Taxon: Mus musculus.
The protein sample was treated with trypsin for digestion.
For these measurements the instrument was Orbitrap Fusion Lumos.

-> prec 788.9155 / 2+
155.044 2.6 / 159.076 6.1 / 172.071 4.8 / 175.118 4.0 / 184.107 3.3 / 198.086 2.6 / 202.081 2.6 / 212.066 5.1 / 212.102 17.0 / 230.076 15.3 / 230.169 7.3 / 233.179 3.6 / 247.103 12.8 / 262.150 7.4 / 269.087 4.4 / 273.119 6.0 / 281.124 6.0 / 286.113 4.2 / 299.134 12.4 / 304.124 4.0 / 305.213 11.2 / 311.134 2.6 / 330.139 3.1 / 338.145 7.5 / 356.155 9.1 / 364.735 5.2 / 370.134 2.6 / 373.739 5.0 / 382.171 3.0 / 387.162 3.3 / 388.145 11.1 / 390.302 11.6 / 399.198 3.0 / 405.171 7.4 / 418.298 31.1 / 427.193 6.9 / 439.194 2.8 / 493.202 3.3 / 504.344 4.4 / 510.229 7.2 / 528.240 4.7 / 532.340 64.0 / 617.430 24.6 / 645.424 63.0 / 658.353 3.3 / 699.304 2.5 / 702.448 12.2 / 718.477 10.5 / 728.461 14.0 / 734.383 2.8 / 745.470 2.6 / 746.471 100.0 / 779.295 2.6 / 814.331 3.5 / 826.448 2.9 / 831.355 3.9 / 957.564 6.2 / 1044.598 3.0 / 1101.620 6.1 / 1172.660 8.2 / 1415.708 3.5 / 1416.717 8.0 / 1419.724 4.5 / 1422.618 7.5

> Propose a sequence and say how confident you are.
(+304.21)-LNITPNSGATGNN, high

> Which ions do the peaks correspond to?
746.47 = b4, 532.34 = b2, 645.42 = b3, 418.30 = b1, 617.43 = a3, 212.10 = int. PN, 230.08 = y2-NH3, 728.46 = b4-H2O, 247.10 = y2, 299.13 = int. PNS, 390.30 = a1, 305.21 = whole tag, 388.15 = y4-NH3, 718.48 = a4, 356.16 = int. PNSG, 1172.66 = b9, 405.17 = y4, 427.19 = int. PNSGA, 957.56 = b6, 159.08 = int. TG, 1101.62 = b8, 273.12 = int. TGN, 281.12 = int. PNS-H2O, 172.07 = int. GN, 528.24 = int. PNSGAT, 504.34 = a2, 286.11 = y3-H2O, 304.12 = y3, 831.36 = y9, 814.33 = y9-NH3, 387.16 = y4-H2O, 184.11 = int. PN-CO, 330.14 = int. NSGA, 1044.60 = b7, 202.08 = int. NS

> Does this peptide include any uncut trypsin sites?
Zero missed sites.

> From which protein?
Protein NDRG1 (Ndrg1, Q62433), residues 372 to 384.

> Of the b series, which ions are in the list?
b1, b2, b3, b4, b6, b7, b8 and b9.

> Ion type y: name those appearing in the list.
y2, y3, y4 and y9.